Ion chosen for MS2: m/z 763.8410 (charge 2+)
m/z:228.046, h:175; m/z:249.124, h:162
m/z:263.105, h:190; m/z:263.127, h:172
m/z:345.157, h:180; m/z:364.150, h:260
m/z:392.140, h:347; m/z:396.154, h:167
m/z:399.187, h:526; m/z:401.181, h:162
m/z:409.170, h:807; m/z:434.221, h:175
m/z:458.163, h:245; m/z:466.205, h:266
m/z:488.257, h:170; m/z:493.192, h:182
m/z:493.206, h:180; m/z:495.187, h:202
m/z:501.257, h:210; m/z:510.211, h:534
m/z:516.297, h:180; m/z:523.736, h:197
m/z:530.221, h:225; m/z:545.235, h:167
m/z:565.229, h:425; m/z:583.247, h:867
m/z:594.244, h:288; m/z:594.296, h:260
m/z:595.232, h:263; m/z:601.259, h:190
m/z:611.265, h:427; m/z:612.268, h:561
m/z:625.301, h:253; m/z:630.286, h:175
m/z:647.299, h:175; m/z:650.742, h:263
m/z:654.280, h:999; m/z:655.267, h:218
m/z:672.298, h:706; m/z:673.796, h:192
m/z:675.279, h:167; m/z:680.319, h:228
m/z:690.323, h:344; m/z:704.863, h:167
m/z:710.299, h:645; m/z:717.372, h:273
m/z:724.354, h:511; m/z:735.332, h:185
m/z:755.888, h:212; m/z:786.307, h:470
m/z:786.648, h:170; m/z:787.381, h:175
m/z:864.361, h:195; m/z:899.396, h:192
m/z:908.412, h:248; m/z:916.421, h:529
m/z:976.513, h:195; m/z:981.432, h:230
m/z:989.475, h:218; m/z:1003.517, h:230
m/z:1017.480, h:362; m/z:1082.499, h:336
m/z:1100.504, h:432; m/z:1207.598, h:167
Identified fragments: 654.280 [b(7)-H2O] | 583.247 [b(6)-H2O] | 409.170 [y(3)] | 672.298 [b(7)] | 916.421 [b(9)] | 724.354 [y(6)] | 786.307 [b(8)-NH3] | 1100.504 [b(11)-H2O] | 611.265 [y(5)] | 1017.480 [b(10)] | 392.140 [y(3)-NH3] | 594.244 [y(5)-NH3] | 908.412 [y(8)-H2O] | 530.221 [b(5)] | 655.267 [b(7)-NH3] | 989.475 [a(10)] | 899.396 [b(9)-NH3] | 601.259 [b(6)] | 493.192 [y(4)-NH3] | 249.124 [internal TF] | 401.181 [internal AQNS]
Putative peptide: EAQNSAAMLTTFNE
Confidence: very strong, 99%
Modified residues: none; Elemental formula: C63H99N17O25S; Monoisotopic mass: 1525.6719 Da; Error: -2.9 ppm; Share of listed intensity explained: 44%; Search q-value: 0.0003; Protein: Dihydrolipoyllysine-residue succinyltransferase component of 2-oxoglutarate dehydrogenase complex (sucB, A0A0H3C529); Residues: 191-204; Neutral mass: 1525.667 Da; Peptide ends: one end was not made by the enzyme

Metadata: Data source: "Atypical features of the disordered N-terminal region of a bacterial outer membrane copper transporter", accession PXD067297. Sample from Caulobacter vibrioides NA1000. Sample details: strain: NA1000; medium: PYE. Proteolysis: trypsin. Instrument used: timsTOF Pro.